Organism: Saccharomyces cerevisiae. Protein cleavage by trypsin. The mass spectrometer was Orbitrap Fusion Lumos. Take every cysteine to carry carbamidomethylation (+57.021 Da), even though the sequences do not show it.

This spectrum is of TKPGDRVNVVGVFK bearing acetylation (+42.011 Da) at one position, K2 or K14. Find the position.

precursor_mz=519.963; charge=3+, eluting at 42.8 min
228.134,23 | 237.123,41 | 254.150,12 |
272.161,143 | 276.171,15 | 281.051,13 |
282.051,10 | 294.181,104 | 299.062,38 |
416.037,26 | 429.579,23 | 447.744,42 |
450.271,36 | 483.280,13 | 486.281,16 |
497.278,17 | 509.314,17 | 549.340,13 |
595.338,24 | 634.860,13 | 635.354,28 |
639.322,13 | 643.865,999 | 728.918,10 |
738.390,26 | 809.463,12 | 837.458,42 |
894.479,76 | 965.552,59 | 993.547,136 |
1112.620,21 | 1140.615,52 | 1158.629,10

The assignment to K2 agrees with b2 at 272.161, y2 at 294.181 and y12 2+ at 643.865, while the assignment to K14 does not. Assigned site K2: TK[Acetyl]PGDRVNVVGVFK.

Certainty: fairly confident, 90%
Interpreted peaks:
m/z 254.150: b2-H2O
m/z 272.161: b2
m/z 276.171: y2-H2O
m/z 294.181: y2
m/z 429.579: y12 3+
m/z 450.271: y4
m/z 486.281: y13 3+
m/z 509.314: y9 2+
m/z 549.340: y5
m/z 595.338: y11 2+
m/z 634.860: y12-H2O 2+
m/z 635.354: y12-NH3 2+
m/z 639.322: int PGDRVN
m/z 643.865: y12 2+
m/z 728.918: y13 2+